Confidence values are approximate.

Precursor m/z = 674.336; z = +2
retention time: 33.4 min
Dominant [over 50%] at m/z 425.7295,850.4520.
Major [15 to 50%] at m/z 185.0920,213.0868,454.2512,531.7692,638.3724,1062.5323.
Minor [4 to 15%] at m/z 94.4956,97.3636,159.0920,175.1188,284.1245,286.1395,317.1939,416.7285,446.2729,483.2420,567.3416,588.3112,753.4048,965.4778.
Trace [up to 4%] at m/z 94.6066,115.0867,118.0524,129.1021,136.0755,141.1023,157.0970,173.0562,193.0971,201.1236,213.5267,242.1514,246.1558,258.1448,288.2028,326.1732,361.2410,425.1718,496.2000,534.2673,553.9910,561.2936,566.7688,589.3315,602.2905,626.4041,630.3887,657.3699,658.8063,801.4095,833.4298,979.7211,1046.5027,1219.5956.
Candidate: GDIPDPDAIHAAR
Confidence in the match: almost certain, 99%
Alternative assignments: none in contention
Modified residues: none | Bond coverage: 10 of 12 | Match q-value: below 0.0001 | Measured neutral mass: 1346.657 Da | Order not fixed by the main ion series: G1-D2, A8-I9
Assigned peaks: 173.0562 (b2) | 175.1188 (y1) | 185.0920 (internal-PD-CO) | 213.0868 (internal-PD) | 246.1558 (y2) | 258.1448 (a3) | 284.1245 (internal-PDA) | 286.1395 (b3) | 317.1939 (y3) | 326.1732 (internal-DIP) | 416.7285 (y8-H2O^2) | 425.7295 (y8^2) | 454.2512 (y4) | 483.2420 (y9^2) | 496.2000 (internal-PDPDA) | 531.7692 (y10^2) | 534.2673 (internal-PDAIH) | 588.3112 (y11^2) | 638.3724 (y6) | 753.4048 (y7) | 833.4298 (y8-NH3) | 850.4520 (y8) | 965.4778 (y9) | 1062.5323 (y10)

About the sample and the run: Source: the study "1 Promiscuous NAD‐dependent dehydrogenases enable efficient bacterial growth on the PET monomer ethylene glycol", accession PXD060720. The sample derives from Paracoccus denitrificans SD1. Cell pellets lysed in detergent with heat and sonication, reduced (TCEP), alkylated (iodoacetamide), SP3 cleanup and tryptic digest, C18 desalting; nanoLC C18 reversed-phase, Orbitrap, data-independent acquisition. Sample details: material: cells. Peptides were generated by digestion with trypsin. Fragment spectra were generated by HCD and measured on Orbitrap Exploris 480.